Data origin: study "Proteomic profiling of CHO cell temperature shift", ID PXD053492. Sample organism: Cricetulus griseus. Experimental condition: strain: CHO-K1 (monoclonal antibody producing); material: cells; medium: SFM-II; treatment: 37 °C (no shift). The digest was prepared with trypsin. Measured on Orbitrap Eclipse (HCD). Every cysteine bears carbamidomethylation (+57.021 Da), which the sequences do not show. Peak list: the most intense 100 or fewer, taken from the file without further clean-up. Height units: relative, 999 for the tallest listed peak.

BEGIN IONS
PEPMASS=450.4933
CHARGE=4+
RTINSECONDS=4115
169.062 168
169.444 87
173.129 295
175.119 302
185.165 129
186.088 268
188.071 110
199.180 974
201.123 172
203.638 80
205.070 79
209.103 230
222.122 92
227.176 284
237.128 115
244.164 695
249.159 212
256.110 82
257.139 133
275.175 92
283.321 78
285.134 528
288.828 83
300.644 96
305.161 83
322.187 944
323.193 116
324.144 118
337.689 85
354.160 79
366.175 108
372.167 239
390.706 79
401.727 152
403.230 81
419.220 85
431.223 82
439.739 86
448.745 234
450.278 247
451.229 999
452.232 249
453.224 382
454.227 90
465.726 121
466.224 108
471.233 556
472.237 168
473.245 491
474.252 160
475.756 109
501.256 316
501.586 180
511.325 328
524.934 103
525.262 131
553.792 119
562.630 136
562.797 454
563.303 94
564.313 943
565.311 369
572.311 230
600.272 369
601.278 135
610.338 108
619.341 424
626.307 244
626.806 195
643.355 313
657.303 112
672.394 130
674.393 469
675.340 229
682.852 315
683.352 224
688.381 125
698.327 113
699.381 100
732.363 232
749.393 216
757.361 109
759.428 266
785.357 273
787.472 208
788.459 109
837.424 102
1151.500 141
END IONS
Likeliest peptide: LLAHLADDLGHAVPNSR [almost certain, 99%]
Modifications: none; Formula: C78H127N25O24; Theoretical neutral mass: 1797.9486 Da; Precursor mass error: -2.5 ppm; Matched intensity: 24%; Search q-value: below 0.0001; From protein: Large ribosomal subunit protein mL50 (Mrpl50, A0A3L7I2Z5); Location: 101-117; Stretches of unproven order: A6-D8, P14-S16
Marked peaks:
mz,ion
175.12,y1
473.25,y4
237.13,y4++
572.31,y5
643.36,y6
390.71,y7++
837.42,y8
419.22,y8++
475.76,y9++
626.31,y12++
682.85,y13++
501.26,y14+++
524.93,y15+++
562.63,y16+++
227.18,b2
199.18,a2
474.25,y4 M+1
501.59,y14+++ M+1
626.81,y12++ M+1
683.35,y13++ M+1
Probable second peptide in the scan: HFSVEGQLEFR, charge 3, m/z 450.22; its peaks: b2 285.13, y2 322.19, b3 372.17, y3 451.23, b4 471.23, y4 564.31, b6 657.30, y6 749.39, b7 785.36